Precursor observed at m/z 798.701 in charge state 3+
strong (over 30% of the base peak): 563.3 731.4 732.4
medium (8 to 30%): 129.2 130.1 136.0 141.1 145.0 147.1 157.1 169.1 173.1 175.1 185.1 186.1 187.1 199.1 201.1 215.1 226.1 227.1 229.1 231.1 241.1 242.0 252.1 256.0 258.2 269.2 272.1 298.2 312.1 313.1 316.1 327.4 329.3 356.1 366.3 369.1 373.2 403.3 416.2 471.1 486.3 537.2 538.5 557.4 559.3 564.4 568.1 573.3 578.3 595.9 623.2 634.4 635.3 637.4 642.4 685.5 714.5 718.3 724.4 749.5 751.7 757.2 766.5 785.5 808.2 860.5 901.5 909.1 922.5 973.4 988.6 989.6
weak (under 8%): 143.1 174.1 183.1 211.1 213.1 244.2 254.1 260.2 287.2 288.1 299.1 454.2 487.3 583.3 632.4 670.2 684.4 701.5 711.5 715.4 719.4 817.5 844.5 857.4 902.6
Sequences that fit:
1. TANSS(ph)PVHFAEGQSGLPAFSPGR	55%
2. TANS(ph)SPVHFAEGQSGLPAFSPGR	25%
3. TANSSPVHFAEGQS(ph)GLPAFSPGR	15%
Source protein: Voltage-dependent N-type calcium channel subunit alpha-1B (Cacna1b, O55017)
Matched peaks (best match): 175.1 y1, 329.3 y3, 416.2 y4, 563.3 y5, 634.4 y6, 731.4 y7, 844.5 y8, 901.5 y9, 988.6 y10, 173.1 b2, 287.2 b3, 215.1 y2-NH3, 269.2 b3-H2O, 356.1 b4-H2O, 857.4 b8-NH3, 564.4 y5 iso1, 635.3 y6 iso1, 732.4 y7 iso1, 902.6 y9 iso1, 989.6 y10 iso1

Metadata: The specimen is from Mus musculus. Mass spectrometer used: Orbitrap Fusion Lumos. The fragment scans are low resolution (about ±0.5 m/z).